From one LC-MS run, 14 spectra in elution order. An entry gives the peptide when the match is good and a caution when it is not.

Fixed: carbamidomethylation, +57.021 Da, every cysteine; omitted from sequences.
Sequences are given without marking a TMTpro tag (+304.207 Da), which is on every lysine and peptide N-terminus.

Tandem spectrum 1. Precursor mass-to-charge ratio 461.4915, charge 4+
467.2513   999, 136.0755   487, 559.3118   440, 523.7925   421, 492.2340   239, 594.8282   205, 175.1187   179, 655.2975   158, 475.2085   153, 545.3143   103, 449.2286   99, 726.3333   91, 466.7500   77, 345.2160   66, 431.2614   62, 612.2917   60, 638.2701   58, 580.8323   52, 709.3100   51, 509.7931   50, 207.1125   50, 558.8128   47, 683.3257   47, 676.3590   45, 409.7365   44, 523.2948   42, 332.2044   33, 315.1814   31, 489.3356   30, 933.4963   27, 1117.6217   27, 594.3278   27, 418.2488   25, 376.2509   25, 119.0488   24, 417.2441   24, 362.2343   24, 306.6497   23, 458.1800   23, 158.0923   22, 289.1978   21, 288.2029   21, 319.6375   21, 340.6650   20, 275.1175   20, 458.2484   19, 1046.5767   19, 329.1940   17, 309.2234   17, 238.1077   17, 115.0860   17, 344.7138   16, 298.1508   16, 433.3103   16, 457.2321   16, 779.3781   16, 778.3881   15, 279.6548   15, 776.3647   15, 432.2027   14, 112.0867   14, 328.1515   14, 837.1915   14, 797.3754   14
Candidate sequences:
1) RLDEDLAAYCR[Deamidated]R (fairly high)
PTMs: citrullination on R11; Cleavages seen: 9 of 11; Taxon: Homo sapiens
Fragment assignments: 175.1187 -> y1 +R | 332.2044 -> y2 +R[Deamidated] | 492.2340 -> y3 +C | 655.2975 -> y4 +Y | 328.1515 -> y4 2+ | 726.3333 -> y5 +A | 797.3754 -> y6 +A | 345.2160 -> b3 2+ +RLD | 409.7365 -> b4 2+ +E | 933.4963 -> b5 +D | 467.2513 -> b5 2+ | 1046.5767 -> b6 +L | 523.7925 -> b6 2+ | 1117.6217 -> b7 +A | 559.3118 -> b7 2+ | 594.8282 -> b8 2+ +A | 676.3590 -> b9 2+ +Y | 158.0923 -> y1-NH3 | 315.1814 -> y2-NH3 | 475.2085 -> y3-NH3 | 238.1077 -> y3-NH3 2+ | 638.2701 -> y4-NH3 | 319.6375 -> y4-NH3 2+ | 709.3100 -> y5-NH3 | 458.2484 -> b5-H2O 2+ | 457.2321 -> precursor-NH3 4+ | 112.0867 -> immonium R-NH3 | 136.0755 -> immonium Y

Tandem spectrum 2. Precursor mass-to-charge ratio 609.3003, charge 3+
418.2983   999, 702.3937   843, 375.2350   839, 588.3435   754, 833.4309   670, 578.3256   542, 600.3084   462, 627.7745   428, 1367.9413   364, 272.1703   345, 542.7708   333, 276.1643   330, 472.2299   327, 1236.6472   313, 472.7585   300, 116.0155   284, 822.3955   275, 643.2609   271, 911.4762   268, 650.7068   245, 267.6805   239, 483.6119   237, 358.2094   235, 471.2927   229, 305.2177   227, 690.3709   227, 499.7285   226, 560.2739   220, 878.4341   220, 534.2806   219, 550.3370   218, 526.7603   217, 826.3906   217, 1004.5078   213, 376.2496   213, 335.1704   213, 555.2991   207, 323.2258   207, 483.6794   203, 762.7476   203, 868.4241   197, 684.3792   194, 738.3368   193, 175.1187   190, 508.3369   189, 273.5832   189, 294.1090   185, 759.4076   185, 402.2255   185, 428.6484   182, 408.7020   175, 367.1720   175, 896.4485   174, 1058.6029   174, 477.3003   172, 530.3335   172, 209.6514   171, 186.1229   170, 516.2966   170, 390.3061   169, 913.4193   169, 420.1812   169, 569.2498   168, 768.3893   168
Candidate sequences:
1) LCEN[Deamidated]GNMNNVVTR (fairly high)
PTMs: deamidation on N4; Cleavages seen: 10 of 12; Taxon: Homo sapiens
Fragment assignments: 175.1187 -> y1 +R | 276.1643 -> y2 +T | 375.2350 -> y3 +V | 588.3435 -> y5 +NV | 702.3937 -> y6 +N | 833.4309 -> y7 +M | 1004.5078 -> y9 +GN | 560.2739 -> y10 2+ +N[Deamidated] | 418.2983 -> b1 +L | 578.3256 -> b2 +C | 822.3955 -> b4 +EN[Deamidated] | 358.2094 -> y3-NH3 | 684.3792 -> y6-H2O | 408.7020 -> y7-NH3 2+ | 390.3061 -> a1 | 550.3370 -> a2

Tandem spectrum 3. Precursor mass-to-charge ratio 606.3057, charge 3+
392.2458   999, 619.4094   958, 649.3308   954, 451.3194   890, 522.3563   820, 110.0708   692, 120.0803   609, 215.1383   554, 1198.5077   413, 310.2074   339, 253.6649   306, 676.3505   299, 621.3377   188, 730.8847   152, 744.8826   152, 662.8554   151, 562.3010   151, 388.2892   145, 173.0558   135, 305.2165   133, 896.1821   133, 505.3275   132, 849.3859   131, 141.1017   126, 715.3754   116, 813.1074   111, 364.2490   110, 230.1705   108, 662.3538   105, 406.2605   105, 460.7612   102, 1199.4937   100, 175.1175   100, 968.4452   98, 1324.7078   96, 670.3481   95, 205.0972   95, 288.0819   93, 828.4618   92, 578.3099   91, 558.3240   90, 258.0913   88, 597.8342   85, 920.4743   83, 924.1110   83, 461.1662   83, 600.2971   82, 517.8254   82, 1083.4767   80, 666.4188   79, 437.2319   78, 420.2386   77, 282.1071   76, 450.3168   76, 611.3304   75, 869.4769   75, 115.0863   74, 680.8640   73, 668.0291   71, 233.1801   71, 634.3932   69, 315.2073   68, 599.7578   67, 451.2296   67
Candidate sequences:
1) SPCFGDDDPAK (high)
PTMs: only the fixed ones; Cleavages seen: 7 of 10; Taxon: Homo sapiens
Fragment assignments: 451.3194 -> y1 +K | 522.3563 -> y2 +A | 619.4094 -> y3 +P | 310.2074 -> y3 2+ | 392.2458 -> b1 +S | 649.3308 -> b3 +PC | 968.4452 -> b6 +FGD | 1083.4767 -> b7 +D | 1198.5077 -> b8 +D | 505.3275 -> y2-NH3 | 364.2490 -> a1 | 621.3377 -> a3 | 600.2971 -> precursor-H2O 3+ | 173.0558 -> int(GD) | 205.0972 -> int(FG) | 258.0913 -> int(PC) | 288.0819 -> int(GDD) | 120.0803 -> immonium F | 305.2165 -> tag ion

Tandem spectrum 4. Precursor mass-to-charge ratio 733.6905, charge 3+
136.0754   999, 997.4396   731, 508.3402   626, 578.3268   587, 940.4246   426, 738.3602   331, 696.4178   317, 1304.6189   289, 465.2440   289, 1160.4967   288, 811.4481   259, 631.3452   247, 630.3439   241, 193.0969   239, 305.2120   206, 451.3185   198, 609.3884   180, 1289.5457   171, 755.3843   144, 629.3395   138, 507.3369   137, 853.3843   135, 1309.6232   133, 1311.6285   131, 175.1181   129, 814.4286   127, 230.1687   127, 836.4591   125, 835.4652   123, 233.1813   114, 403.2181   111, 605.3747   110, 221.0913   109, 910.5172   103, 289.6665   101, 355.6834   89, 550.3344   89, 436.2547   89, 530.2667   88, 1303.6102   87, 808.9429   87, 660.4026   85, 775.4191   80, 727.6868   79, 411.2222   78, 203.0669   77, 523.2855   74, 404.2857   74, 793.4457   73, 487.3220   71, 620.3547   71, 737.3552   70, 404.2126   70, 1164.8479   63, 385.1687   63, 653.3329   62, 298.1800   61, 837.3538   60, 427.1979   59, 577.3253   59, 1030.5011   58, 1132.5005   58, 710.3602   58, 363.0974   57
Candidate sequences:
1) CICN[Deamidated]SGYEVDSTGK (high)
PTMs: deamidation on N4; Cleavages seen: 13 of 13; Taxon: Homo sapiens
Fragment assignments: 451.3185 -> y1 +K | 508.3402 -> y2 +G | 609.3884 -> y3 +T | 696.4178 -> y4 +S | 811.4481 -> y5 +D | 910.5172 -> y6 +V | 465.2440 -> b1 +C | 578.3268 -> b2 +I | 738.3602 -> b3 +C | 853.3843 -> b4 +N[Deamidated] | 940.4246 -> b5 +S | 997.4396 -> b6 +G | 1160.4967 -> b7 +Y | 1289.5457 -> b8 +E | 550.3344 -> a2 | 710.3602 -> a3 | 1132.5005 -> a7 | 727.6868 -> precursor-H2O 3+ | 193.0969 -> int(GY-CO) | 203.0669 -> int(N[Deamidated]S) | 221.0913 -> int(GY) | 363.0974 -> int(CN[Deamidated]S) | 136.0754 -> immonium Y | 305.2120 -> tag ion

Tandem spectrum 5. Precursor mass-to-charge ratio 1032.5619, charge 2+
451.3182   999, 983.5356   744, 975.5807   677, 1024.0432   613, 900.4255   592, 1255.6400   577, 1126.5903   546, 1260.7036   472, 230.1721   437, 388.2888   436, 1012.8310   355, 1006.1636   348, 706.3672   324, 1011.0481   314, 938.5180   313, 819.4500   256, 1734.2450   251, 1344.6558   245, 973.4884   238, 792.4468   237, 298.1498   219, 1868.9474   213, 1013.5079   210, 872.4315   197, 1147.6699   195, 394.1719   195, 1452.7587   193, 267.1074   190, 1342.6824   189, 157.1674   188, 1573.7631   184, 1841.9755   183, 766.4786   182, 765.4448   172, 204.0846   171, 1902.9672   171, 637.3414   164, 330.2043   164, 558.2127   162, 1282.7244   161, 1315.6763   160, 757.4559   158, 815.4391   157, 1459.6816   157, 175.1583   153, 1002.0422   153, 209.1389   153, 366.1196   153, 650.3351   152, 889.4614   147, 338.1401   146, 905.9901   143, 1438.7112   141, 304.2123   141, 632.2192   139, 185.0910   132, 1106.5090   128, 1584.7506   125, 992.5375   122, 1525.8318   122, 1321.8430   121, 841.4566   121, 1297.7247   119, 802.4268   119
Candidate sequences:
1) EESSYILESN[Deamidated]RK (fairly high)
2) EESSYILESNRK selected as M+1 (very low)
A deamidated peptide is hard to tell from a heavier isotope of the unmodified one.
PTMs: deamidation on N10; Cleavages seen: 7 of 11; Taxon: Homo sapiens
Fragment assignments, assuming the first: 451.3182 -> y1 +K | 938.5180 -> y5 | 650.3351 -> b3 +EES | 900.4255 -> b5 +SY | 1013.5079 -> b6 +I | 1126.5903 -> b7 +L | 1255.6400 -> b8 +E | 1342.6824 -> b9 +S | 792.4468 -> y4-NH3 | 1147.6699 -> y7-NH3 | 872.4315 -> a5 | 1024.0432 -> precursor-NH3 2+

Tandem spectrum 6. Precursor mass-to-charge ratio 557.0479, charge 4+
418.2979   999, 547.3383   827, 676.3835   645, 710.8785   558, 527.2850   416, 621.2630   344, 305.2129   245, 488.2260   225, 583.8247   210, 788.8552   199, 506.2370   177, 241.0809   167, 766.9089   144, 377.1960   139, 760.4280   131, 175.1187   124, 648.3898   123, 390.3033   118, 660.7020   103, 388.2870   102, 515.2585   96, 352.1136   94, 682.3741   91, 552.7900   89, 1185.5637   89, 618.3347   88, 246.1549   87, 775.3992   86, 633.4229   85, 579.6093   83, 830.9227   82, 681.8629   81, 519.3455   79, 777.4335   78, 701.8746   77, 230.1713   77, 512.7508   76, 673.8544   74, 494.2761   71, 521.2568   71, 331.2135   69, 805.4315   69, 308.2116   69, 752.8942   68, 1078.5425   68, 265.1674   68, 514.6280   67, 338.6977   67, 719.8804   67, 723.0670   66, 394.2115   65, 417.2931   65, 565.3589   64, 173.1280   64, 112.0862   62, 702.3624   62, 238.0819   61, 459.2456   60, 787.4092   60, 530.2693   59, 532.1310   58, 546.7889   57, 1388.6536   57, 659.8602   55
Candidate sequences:
1) LEEEGQS[Dehydrated]LKDEMAR (medium)
2) LEEE[Dehydrated]GQSLKDEMAR (very low)
These differ only in where the modification sits.
Taxon: Homo sapiens
Fragment assignments, assuming the first: 175.1187 -> y1 +R | 246.1549 -> y2 +A | 377.1960 -> y3 +M | 506.2370 -> y4 +E | 621.2630 -> y5 +D | 527.2850 -> y6 2+ +K | 583.8247 -> y7 2+ +L | 618.3347 -> y8 2+ +S[Dehydrated] | 682.3741 -> y9 2+ +Q | 710.8785 -> y10 2+ +G | 775.3992 -> y11 2+ +E | 418.2979 -> b1 +L | 547.3383 -> b2 +E | 676.3835 -> b3 +E | 805.4315 -> b4 +E | 488.2260 -> y4-H2O | 673.8544 -> y9-NH3 2+ | 701.8746 -> y10-H2O 2+ | 702.3624 -> y10-NH3 2+ | 830.9227 -> y12-H2O 2+ | 787.4092 -> b4-H2O | 390.3033 -> a1 | 519.3455 -> a2 | 648.3898 -> a3 | 777.4335 -> a4 | 552.7900 -> precursor-NH3 4+ | 112.0862 -> immonium R-NH3 | 305.2129 -> tag ion

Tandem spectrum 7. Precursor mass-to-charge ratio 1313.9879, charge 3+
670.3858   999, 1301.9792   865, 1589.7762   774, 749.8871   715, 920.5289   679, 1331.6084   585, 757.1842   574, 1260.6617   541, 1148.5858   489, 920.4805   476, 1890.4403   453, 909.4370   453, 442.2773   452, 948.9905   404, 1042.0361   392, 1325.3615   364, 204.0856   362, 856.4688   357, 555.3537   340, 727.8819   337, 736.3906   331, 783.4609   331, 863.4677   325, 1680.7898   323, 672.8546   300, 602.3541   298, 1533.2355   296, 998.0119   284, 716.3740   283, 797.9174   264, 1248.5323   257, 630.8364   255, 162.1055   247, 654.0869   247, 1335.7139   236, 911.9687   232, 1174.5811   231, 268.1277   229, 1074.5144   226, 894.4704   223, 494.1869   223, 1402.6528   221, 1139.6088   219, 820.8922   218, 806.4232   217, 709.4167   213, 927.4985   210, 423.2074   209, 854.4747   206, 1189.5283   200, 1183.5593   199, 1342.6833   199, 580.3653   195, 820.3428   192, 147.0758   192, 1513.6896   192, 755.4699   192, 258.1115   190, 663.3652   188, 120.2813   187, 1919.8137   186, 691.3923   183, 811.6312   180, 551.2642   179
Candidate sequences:
1) HIDIHPENTHILDGNAVDLQAECDAFEEK selected as M+1 (high)
PTMs: only the fixed ones; Cleavages seen: 17 of 28; Taxon: Homo sapiens
Fragment assignments: 580.3653 -> y2 +EK | 709.4167 -> y3 +E | 856.4688 -> y4 +F | 927.4985 -> y5 +A | 1331.6084 -> y8 +ECD | 1402.6528 -> y9 +A | 442.2773 -> b1 +H | 555.3537 -> b2 +I | 670.3858 -> b3 +D | 783.4609 -> b4 +I | 920.5289 -> b5 +H | 1260.6617 -> b8 +PEN | 630.8364 -> b8 2+ | 749.8871 -> b10 2+ +TH | 806.4232 -> b11 2+ +I | 920.4805 -> b13 2+ +LD | 948.9905 -> b14 2+ +G | 1148.5858 -> b18 2+ | 691.3923 -> y3-H2O | 1513.6896 -> y10-NH3 | 672.8546 -> b9-NH3 2+ | 797.9174 -> b11-NH3 2+ | 854.4747 -> b12-NH3 2+ | 911.9687 -> b13-NH3 2+ | 1533.2355 -> b25-H2O 2+ | 755.4699 -> a4

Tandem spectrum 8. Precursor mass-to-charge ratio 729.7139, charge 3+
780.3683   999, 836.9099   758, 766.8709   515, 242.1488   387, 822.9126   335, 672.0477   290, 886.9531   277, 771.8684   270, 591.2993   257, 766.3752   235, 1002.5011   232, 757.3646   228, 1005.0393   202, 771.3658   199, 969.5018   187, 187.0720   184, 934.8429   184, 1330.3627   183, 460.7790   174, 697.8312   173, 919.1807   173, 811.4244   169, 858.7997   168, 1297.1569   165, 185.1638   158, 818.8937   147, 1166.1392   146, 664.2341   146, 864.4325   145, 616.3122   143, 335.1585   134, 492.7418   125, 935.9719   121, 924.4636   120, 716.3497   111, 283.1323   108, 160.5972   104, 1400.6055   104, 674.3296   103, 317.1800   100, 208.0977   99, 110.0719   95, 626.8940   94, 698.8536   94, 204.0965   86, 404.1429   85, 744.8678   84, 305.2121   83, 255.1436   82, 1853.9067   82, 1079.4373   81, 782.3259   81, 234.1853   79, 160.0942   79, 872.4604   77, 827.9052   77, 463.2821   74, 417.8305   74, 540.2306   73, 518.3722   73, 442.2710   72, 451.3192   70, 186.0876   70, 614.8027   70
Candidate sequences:
1) GTWESHPETTELVVLQG (fairly high)
PTMs: only the fixed ones; Cleavages seen: 7 of 16; Taxon: Homo sapiens
Fragment assignments: 204.0965 -> y2 +QG | 317.1800 -> y3 +L | 463.2821 -> b2 +GT | 1002.5011 -> b6 | 614.8027 -> b8 2+ +PE | 780.3683 -> b11 2+ +TTE | 836.9099 -> b12 2+ +L | 935.9719 -> b14 2+ +VV | 186.0876 -> y2-H2O | 187.0720 -> y2-NH3 | 492.7418 -> b6-H2O 2+ | 771.3658 -> b11-H2O 2+ | 827.9052 -> b12-H2O 2+ | 110.0719 -> immonium H | 305.2121 -> tag ion | 771.8684 -> b11-H2O 2+ 13C

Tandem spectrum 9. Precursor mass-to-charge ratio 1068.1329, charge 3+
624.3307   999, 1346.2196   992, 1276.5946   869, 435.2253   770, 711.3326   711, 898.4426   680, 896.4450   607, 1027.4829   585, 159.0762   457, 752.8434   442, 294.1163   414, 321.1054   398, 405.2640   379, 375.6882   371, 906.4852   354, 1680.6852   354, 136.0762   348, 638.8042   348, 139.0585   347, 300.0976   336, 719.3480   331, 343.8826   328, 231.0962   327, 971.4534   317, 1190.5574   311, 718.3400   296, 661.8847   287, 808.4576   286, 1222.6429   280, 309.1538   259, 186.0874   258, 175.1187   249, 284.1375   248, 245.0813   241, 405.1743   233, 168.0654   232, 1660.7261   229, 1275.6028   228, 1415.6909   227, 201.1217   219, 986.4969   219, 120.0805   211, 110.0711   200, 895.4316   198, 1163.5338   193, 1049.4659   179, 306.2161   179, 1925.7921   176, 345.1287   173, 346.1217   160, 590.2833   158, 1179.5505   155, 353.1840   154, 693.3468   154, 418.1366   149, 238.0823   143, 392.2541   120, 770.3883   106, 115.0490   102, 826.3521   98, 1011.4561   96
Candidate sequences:
1) GDFSGQMYETTEDCPSIMEQFHMR selected as M+2 (fairly high)
PTMs: only the fixed ones; Cleavages seen: 8 of 23; Taxon: Homo sapiens
Fragment assignments: 175.1187 -> y1 +R | 590.2833 -> y4 +FHM | 718.3400 -> y5 +Q | 1275.6028 -> y10 | 624.3307 -> b3 +GDF | 896.4450 -> b6 +SGQ | 1027.4829 -> b7 +M | 1190.5574 -> b8 +Y | 1925.7921 -> b14 | 693.3468 -> b4-H2O | 346.1217 -> int(TED) | 405.1743 -> int(EQF) | 110.0711 -> immonium H | 120.0805 -> immonium F | 136.0762 -> immonium Y | 719.3480 -> y5 13C

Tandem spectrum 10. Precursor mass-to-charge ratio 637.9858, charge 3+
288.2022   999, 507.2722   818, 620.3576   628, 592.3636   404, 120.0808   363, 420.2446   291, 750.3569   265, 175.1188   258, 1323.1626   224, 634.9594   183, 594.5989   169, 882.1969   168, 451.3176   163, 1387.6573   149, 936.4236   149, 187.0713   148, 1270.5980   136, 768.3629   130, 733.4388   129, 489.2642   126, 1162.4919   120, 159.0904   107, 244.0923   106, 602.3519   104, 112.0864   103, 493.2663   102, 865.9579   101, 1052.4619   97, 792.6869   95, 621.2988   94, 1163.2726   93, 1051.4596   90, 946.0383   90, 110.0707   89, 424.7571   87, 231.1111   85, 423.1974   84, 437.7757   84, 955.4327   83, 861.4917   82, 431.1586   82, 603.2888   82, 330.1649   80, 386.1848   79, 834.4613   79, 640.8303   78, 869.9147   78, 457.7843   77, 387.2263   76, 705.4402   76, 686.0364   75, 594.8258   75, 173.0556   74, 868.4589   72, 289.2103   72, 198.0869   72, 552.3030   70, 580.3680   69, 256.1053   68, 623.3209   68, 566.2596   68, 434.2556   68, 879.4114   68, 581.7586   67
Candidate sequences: unidentified

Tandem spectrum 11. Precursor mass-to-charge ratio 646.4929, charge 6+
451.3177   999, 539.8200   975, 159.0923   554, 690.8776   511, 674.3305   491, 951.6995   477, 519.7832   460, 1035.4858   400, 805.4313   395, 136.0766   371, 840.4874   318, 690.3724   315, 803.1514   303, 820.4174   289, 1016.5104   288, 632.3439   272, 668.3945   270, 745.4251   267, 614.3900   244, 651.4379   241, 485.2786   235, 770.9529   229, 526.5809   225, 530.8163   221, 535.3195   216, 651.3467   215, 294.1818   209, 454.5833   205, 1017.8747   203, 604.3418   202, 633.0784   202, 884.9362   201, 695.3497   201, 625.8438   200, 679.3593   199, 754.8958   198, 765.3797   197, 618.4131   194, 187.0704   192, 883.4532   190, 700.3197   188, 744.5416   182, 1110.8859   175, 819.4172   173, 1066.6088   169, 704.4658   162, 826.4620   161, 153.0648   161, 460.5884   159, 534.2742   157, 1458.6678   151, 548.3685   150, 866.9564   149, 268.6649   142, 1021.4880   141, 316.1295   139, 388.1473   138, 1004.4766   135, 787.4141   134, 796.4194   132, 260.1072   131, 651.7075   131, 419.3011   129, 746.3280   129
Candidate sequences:
1) KPEDWDEEMDGEWEPPVIQNPEYK selected as M+1 (fairly high)
PTMs: only the fixed ones; Cleavages seen: 9 of 23; Taxon: Homo sapiens
Fragment assignments: 451.3177 -> y1 +K | 614.3900 -> y2 +Y | 840.4874 -> y4 +PE | 539.8200 -> b4 2+ | 690.3724 -> b6 2+ +WD | 754.8958 -> b7 2+ +E | 819.4172 -> b8 2+ +E | 884.9362 -> b9 2+ +M | 1035.4858 -> b12 2+ +DGE | 530.8163 -> b4-H2O 2+ | 294.1818 -> int(PPV) | 535.3195 -> int(PPVIQ) | 136.0766 -> immonium Y | 159.0923 -> immonium W | 690.8776 -> b6 2+ 13C

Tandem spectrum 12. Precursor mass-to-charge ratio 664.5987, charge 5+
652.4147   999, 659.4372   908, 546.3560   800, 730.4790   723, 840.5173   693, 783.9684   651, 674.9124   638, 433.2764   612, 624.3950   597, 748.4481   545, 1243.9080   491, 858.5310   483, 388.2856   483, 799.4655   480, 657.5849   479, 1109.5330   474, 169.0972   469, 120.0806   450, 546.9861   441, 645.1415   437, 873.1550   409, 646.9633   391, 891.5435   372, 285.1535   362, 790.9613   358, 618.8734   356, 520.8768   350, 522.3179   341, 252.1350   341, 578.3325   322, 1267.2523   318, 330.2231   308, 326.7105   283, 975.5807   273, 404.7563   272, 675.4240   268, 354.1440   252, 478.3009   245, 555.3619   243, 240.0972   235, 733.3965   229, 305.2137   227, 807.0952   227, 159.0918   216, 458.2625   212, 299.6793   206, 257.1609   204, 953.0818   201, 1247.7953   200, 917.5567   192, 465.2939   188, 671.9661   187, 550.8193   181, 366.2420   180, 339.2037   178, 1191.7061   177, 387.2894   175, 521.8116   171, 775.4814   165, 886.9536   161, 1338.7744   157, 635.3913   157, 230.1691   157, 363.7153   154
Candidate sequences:
1) QLLAQQGGVAVPATLAFTYKPPGLLR selected as M+1 (fairly high)
PTMs: only the fixed ones; Cleavages seen: 12 of 25; Taxon: Homo sapiens
Fragment assignments: 555.3619 -> y5 | 652.4147 -> y6 +P | 326.7105 -> y6 2+ | 1247.7953 -> y8 +YK | 624.3950 -> y8 2+ | 674.9124 -> y9 2+ +T | 748.4481 -> y10 2+ +F | 783.9684 -> y11 2+ +A | 840.5173 -> y12 2+ +L | 433.2764 -> b1 +Q | 546.3560 -> b2 +L | 659.4372 -> b3 +L | 730.4790 -> b4 +A | 858.5310 -> b5 +Q | 635.3913 -> y6-NH3 | 917.5567 -> y14-H2O 2+ | 169.0972 -> int(PA) | 252.1350 -> int(PPG) | 285.1535 -> int(GGVA) | 339.2037 -> int(AVPA) | 478.3009 -> int(PPGLL) | 120.0806 -> immonium F | 305.2137 -> tag ion

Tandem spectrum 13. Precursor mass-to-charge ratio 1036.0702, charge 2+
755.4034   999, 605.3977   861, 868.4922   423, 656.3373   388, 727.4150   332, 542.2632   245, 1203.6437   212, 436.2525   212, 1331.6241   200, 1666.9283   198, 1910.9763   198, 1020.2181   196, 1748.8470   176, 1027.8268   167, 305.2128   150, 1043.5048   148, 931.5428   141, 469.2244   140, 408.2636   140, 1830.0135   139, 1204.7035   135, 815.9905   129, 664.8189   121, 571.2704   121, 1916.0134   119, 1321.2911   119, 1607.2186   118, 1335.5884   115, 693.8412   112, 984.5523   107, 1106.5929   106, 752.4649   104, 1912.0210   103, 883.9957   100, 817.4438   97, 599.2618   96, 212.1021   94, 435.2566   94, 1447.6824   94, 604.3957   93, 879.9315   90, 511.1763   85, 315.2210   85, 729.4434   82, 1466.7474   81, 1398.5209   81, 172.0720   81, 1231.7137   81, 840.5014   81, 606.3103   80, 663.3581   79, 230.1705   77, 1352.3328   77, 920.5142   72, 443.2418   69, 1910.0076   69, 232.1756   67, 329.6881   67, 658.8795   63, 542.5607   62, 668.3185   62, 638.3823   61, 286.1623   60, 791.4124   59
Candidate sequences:
1) MYGVLPWN[Ammonia-loss]AFPGK (medium)
Fragment assignments: 605.3977 -> y3 +PGK | 752.4649 -> y4 +F | 920.5142 -> y6 +N[Ammonia-loss]A | 1106.5929 -> y7 +W | 1203.6437 -> y8 +P | 658.8795 -> y9 2+ +L | 436.2525 -> b1 +M | 656.3373 -> b3 +YG | 755.4034 -> b4 +V | 868.4922 -> b5 +L | 1466.7474 -> b10 | 408.2636 -> a1 | 727.4150 -> a4 | 840.5014 -> a5 | 599.2618 -> int(PWN[Ammonia-loss]AF) | 305.2128 -> tag ion

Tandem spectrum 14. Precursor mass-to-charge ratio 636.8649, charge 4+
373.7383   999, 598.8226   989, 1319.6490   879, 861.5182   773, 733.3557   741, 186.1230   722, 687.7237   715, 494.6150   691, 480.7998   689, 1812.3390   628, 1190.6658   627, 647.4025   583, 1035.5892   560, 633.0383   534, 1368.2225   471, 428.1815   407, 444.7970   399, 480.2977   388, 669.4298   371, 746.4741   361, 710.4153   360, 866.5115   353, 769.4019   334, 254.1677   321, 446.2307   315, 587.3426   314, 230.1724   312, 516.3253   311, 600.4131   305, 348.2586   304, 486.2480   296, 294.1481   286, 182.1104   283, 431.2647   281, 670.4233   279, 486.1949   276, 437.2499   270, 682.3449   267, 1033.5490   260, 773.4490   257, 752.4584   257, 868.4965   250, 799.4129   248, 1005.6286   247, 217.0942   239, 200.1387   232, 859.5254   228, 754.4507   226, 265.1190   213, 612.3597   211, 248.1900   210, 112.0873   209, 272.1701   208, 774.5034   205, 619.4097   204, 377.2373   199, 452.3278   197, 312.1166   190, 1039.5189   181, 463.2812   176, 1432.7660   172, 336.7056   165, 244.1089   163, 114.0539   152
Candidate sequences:
1) TQLVNVAIFGPPWM[Oxidation]AFK selected as M+1 (very low)
Fragment assignments: 669.4298 -> y3 +AFK | 598.8226 -> y7 2+ | 647.4025 -> b3 +TQL | 746.4741 -> b4 +V | 752.4584 -> y4-CH4SO | 1035.5892 -> y6-CH4SO | 619.4097 -> a3

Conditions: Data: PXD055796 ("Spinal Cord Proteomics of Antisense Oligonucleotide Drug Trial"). Sample origin: Homo sapiens. The sample: run type: fraction series; material: spinal cord tissue; extract: high-pH reversed-phase peptide fraction; fraction: 57. Proteolytic enzyme: trypsin. The spectra come from Orbitrap Astral, and fragmentation was by HCD.